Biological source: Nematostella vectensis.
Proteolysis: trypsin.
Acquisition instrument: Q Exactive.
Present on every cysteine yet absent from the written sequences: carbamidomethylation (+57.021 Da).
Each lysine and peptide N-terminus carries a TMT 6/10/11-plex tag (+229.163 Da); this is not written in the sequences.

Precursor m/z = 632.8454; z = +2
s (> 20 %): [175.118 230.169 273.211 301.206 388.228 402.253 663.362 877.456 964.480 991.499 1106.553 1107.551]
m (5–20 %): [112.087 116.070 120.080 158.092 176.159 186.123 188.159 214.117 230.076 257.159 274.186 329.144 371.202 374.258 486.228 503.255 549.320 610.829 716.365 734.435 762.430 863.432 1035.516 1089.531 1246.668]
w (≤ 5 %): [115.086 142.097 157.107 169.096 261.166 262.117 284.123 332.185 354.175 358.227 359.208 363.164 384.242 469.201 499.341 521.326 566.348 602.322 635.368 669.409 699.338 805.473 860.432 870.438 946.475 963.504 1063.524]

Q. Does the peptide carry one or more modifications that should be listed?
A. No, none.

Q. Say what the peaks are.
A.
175.118	y1
274.186	y2
388.228	y3
503.255	y4
602.322	y5
716.365	y6
863.432	y7
964.480	y8
301.206	b1
402.253	b2
549.320	b3
663.362	b4
762.430	b5
877.456	b6
991.499	b7
157.107	y1-H2O
158.092	y1-NH3
257.159	y2-NH3
371.202	y3-NH3
486.228	y4-NH3
699.338	y6-NH3
946.475	y8-H2O
384.242	b2-H2O
860.432	b6-NH3
273.211	a1
374.258	a2
521.326	a3
635.368	a4
734.435	a5
963.504	a7
186.123	internal NV-CO
214.117	internal NV
230.076	internal DN
262.117	internal FN
329.144	internal NVD
363.164	internal TFN
112.087	imm R-NH3
120.080	imm F
230.169	intact tag

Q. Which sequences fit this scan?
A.
1. ATFNVDNVR (very strong)

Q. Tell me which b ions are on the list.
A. b1, b2, b3, b4, b5, b6 and b7.

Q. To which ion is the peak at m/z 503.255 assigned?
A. The signal at m/z 503.255 corresponds to y4, namely the last 4 residues (DNVR), charge 1+.

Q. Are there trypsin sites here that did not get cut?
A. None.

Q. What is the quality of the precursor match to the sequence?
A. A theoretical m/z of 632.8460 puts the error at -0.9 ppm.